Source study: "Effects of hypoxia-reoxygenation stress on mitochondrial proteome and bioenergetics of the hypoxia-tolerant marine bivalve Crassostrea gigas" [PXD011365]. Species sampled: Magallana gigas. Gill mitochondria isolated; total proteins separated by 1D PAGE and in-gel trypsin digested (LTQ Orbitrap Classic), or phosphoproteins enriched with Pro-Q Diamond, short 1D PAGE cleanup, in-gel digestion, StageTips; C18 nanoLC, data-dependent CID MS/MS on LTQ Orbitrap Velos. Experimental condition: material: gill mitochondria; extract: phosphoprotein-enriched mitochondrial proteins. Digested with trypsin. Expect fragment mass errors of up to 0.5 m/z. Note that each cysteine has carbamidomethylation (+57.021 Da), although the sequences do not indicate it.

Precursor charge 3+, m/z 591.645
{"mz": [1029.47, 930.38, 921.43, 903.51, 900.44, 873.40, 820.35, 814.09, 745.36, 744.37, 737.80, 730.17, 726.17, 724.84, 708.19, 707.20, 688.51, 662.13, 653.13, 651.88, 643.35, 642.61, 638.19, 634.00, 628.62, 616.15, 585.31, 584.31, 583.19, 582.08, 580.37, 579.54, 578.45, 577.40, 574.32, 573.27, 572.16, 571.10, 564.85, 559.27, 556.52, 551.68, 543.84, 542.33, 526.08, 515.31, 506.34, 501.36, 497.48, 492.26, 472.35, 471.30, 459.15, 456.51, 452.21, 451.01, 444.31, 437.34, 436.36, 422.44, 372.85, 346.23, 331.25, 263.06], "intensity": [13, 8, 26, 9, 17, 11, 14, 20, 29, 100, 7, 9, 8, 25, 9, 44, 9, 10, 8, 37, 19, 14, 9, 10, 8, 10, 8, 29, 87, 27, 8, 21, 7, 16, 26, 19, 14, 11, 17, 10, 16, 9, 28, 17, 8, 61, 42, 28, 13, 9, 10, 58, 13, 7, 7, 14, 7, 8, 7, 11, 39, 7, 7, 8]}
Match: GNKLETTEGVCLPNLK (high)
Theoretical neutral mass: 1771.9138 Da
Bond coverage: 6 of 15
Precursor neutral mass: 1771.913 Da
Residues whose order the peaks leave open: G1-E5, T7-E8, V10-L12, P13-L15
Fragment annotation: 471.30 is y4, 422.44 is y7(2+) +VCL, 900.44 is y8 +G, 451.01 is y8(2+), 542.33 is b5, 643.35 is b6 +T, 873.40 is b8 +TE, 437.34 is b8(2+), 930.38 is b9 +G, 651.88 is b12(2+) +VCL, 814.09 is b15(2+) +PNL, 372.85 is b7(2+) or y6(2+), 506.34 is b10-H2O(2+) or y9-H2O(2+), 515.31 is y9(2+) or b10(2+), 744.37 is y6 or b7, 1029.47 is y9 or b10, 472.35 is y4 13C